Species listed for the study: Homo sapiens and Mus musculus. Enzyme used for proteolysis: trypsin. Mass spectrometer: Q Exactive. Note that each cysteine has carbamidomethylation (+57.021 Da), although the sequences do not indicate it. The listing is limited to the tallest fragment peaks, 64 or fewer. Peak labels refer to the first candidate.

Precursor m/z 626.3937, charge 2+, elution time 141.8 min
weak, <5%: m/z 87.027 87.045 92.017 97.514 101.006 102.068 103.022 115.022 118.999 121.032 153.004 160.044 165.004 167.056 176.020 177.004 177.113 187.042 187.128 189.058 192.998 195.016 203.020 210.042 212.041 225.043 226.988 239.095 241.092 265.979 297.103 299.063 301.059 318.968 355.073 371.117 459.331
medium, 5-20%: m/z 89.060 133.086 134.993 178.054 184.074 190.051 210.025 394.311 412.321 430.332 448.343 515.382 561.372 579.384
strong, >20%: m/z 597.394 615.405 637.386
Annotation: no ion series assigned
Hits: not identified